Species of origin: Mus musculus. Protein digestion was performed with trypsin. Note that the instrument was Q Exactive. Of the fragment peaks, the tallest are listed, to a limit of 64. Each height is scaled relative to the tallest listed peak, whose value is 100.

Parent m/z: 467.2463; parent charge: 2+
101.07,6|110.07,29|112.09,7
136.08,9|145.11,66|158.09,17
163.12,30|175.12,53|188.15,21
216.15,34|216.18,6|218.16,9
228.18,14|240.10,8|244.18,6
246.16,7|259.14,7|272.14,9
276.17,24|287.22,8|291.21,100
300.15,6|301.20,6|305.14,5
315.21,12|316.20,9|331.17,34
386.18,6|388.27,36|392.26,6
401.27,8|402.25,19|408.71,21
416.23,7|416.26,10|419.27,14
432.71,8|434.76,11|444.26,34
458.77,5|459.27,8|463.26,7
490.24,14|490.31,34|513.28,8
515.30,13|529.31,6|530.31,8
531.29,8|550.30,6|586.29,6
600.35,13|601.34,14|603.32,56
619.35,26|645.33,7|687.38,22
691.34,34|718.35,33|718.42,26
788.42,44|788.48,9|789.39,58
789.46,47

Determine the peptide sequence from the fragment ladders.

Precursor (2+) at m/z 467.2463: neutral mass 932.478 Da.

Here is the y series, read from the C-terminus and starting from water plus a proton (19.018):
y1 175.12: +156.10 = R
y? 490.24: +315.12 = tentatively E + W, order unknown
y? 603.32: +113.08 = L/I
y? 718.35: +115.03 = D
MH+ minus the last y ion: 215.14 = A with the terminal +144.10

From the N-terminus, the b series, with one proton (1.007) as its origin:
b1 216.15: +215.14 = A with the terminal +144.10
b2 331.17: +115.02 = D
b3 444.26: +113.09 = L/I
b4 531.29: +87.03 = S
b5 645.33: +114.04 = N
Remaining mass between the last b ion and MH+ - H2O: 270.14 = tentatively N + R, order unknown

Across the two ladders, b 645.33 to the complement of y 175.12: 114.04 = N

matched_peptide = [iTRAQ4plex]-ADLSNNR; calculated_mass = 932.480 Da. The mass differences alone cannot distinguish L from I.

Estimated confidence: 99%
Explained peaks: {"y1 +R": 175.12, "y4 +SNN": 490.24, "y5 +L": 603.32, "y6 +D": 718.35, "b1 +[iTRAQ4plex]-A": 216.15, "b2 +D": 331.17, "b3 +L": 444.26, "b4 +S": 531.29, "b5 +N": 645.33, "y1-NH3": 158.09, "y2-NH3": 272.14, "y3-NH3": 386.18, "y5-NH3": 586.29, "b4-H2O": 513.28, "a1": 188.15, "a3": 416.26, "R-NH3 immonium": 112.09, "cleaved tag": 145.11}